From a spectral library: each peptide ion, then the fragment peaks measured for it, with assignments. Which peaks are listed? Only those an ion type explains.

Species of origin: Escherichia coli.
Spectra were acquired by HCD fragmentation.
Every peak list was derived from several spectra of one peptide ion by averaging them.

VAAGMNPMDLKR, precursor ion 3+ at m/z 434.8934
```text
143.119 / 80 a2+
158.094 / 5 y1-NH3+
171.114 / 61 b2+
175.120 / 28 y1+
200.104 / 13 int AAG
260.108 / 7 int AGM
303.115 / 8 int GMN
303.215 / 5 y2+
344.129 / 3 int PMD
374.151 / 7 int AGMN
380.215 / 30 y6++
416.303 / 13 y3+
428.724 / 8 y7-NH3++
437.238 / 20 y7++
502.757 / 16 y8++
522.758 / 4 y9-NH3++
531.328 / 13 y4+
566.787 / 14 y10++
602.301 / 10 y11++
662.373 / 11 y5+
759.424 / 100 y6+
856.444 / 10 y7-NH3+
873.466 / 29 y7+
1061.529 / 6 y9+
```
Chance of being right: 99%

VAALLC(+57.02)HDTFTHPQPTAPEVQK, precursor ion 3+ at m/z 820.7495
```text
171.113 / 46 b2+
185.128 / 6 int AL
199.108 / 3 int PT
227.102 / 15 int PE
228.134 / 6 int VQ
242.150 / 90 b3+
256.165 / 15 int AAL
257.160 / 24 y2-H2O+
258.145 / 40 y2-NH3+
275.171 / 24 y2+
298.097 / 5 int C(+57.02)H
298.212 / 3 int ALL
326.171 / 10 int PEV
327.238 / 24 a4+
355.233 / 33 b4+
369.249 / 13 int AALL
374.239 / 20 y3+
413.123 / 3 int C(+57.02)HD
440.323 / 5 a5+
454.229 / 9 int PEVQ
468.318 / 10 b5+
496.240 / 8 int PTAPE
547.796 / 5 y10++
600.334 / 40 y5+
671.372 / 7 y6+
765.407 / 4 b7+
796.387 / 6 b14++
851.463 / 4 y8-H2O+
869.472 / 100 y8+
880.434 / 9 b8+
916.950 / 11 y16++
930.956 / 6 b17++
980.505 / 4 y9-NH3+
981.487 / 6 b9+
996.964 / 11 y17++
1044.004 / 9 b19++
1053.507 / 6 y18++
1093.539 / 6 b20++
1094.583 / 45 y10+
1128.551 / 6 b10+
1211.586 / 16 b11-H2O+
1229.598 / 10 b11+
1338.659 / 6 a12+
1348.646 / 9 b12-H2O+
1366.655 / 21 b12+
1591.763 / 5 b14+
```
Chance of being right: 99%

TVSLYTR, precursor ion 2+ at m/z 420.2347
```text
112.087 / 2 Imm-R-NH3
136.076 / 11 Imm-Y
158.093 / 4 y1-NH3+
159.113 / 3 int VS-CO
173.129 / 100 a2+
175.119 / 20 y1+
183.113 / 3 b2-H2O+
187.108 / 2 int VS
201.124 / 19 b2+
259.140 / 3 y2-NH3+
270.145 / 2 b3-H2O+
276.168 / 2 y2+
288.156 / 2 b3+
422.204 / 3 y3-NH3+
439.230 / 10 y3+
552.313 / 7 y4+
621.333 / 2 y5-H2O+
622.326 / 2 y5-NH3+
639.346 / 93 y5+
738.417 / 3 y6+
```
Chance of being right: 99%

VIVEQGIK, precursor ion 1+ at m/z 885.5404
```text
72.081 / 43 Imm-V
84.081 / 9 Imm-K-NH3
86.097 / 30 Imm-L/I
101.071 / 13 Imm-Q
129.102 / 24 y1-H2O+
147.113 / 26 y1+
185.165 / 36 a2+
213.160 / 100 b2+
229.118 / 31 int VE
230.115 / 6 int EQ-CO
258.108 / 11 int EQ
297.119 / 8 int EQG-H2O
299.172 / 12 int QGI
312.228 / 37 b3+
315.131 / 11 int EQG
317.218 / 63 y3+
342.203 / 10 int IVE
357.175 / 24 int VEQ
414.198 / 11 int VEQG
427.267 / 14 y4-H2O+
428.252 / 32 y4-NH3+
441.270 / 25 b4+
445.277 / 78 y4+
556.312 / 10 y5-H2O+
569.329 / 8 b5+
574.321 / 53 y5+
598.362 / 7 a6+
626.347 / 47 b6+
673.387 / 33 y6+
```
Chance of being right: 99%

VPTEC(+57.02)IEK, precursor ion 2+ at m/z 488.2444
```text
70.066 / 100 Imm-P
72.081 / 69 Imm-V
74.061 / 2 Imm-T
84.045 / 5 Imm-E-H2O
84.081 / 7 Imm-K-NH3
86.097 / 15 Imm-L/I
102.055 / 4 Imm-E
129.102 / 11 y1-H2O+
130.086 / 8 y1-NH3+
133.043 / 2 Imm-C(cam)
147.113 / 17 y1+
169.133 / 14 a2+
171.113 / 10 int PT-CO
181.097 / 2 int PT-H2O
197.128 / 8 b2+
199.108 / 9 int PT
213.087 / 2 int TE-H2O
231.097 / 1 int TE
258.145 / 5 y2-H2O+
270.181 / 10 a3+
274.121 / 1 int C(+57.02)I
276.155 / 6 y2+
290.080 / 1 int EC(+57.02)
310.139 / 2 int PTE-H2O
328.150 / 2 int PTE
389.239 / 3 y3+
391.127 / 3 int TEC(+57.02)
438.710 / 32 y7++
549.269 / 8 y4+
601.264 / 4 int PTEC(+57.02)I
678.312 / 11 y5+
730.308 / 2 int PTEC(+57.02)IE
779.360 / 22 y6+
876.411 / 10 y7+
```
Chance of being right: 99%

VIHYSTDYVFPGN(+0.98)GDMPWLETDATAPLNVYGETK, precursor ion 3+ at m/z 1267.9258
```text
270.108 / 4 int PGN(+0.98)
284.139 / 16 int PW
325.186 / 8 int PLN
350.217 / 15 b3+
397.223 / 9 int PWL
424.256 / 6 int PLNV
434.224 / 17 y4+
442.155 / 19 int PGN(+0.98)GD
513.284 / 10 b4+
526.265 / 8 int PWLE
597.287 / 27 y5+
600.316 / 6 b5+
627.314 / 4 int PWLET
696.357 / 9 y6+
742.337 / 7 int PWLETD
810.400 / 11 y7+
816.389 / 22 b7+
951.449 / 8 a8+
952.464 / 6 a8+ isotope
979.450 / 31 b8+
1002.527 / 4 y9-H2O+
1002.997 / 4 y18++
1003.516 / 12 y9-NH3+
1020.536 / 100 y9+
1050.520 / 8 a9+
1060.508 / 4 b9-H2O+
1078.519 / 60 b9+
1091.572 / 39 y10+
1192.620 / 29 y11+
1197.591 / 8 a10+
1207.588 / 4 b10-H2O+
1225.589 / 67 b10+
1263.659 / 21 y12+
1378.681 / 17 y13+
1379.686 / 18 y13+ isotope
1462.695 / 5 y14-NH3+
1479.731 / 22 y14+
1494.688 / 5 b13+
1495.690 / 5 b13+ isotope
1590.753 / 6 y15-H2O+
1591.760 / 7 y15-NH3+
1608.775 / 22 y15+
1666.735 / 8 b15+
1667.747 / 9 b15+ isotope
1704.831 / 4 y16-NH3+
1721.849 / 11 y16+
1722.873 / 14 y16+ isotope
1797.780 / 16 b16+
1798.783 / 24 b16+ isotope
2005.008 / 9 y18+
2005.991 / 14 y18+ isotope
```
Chance of being right: 99%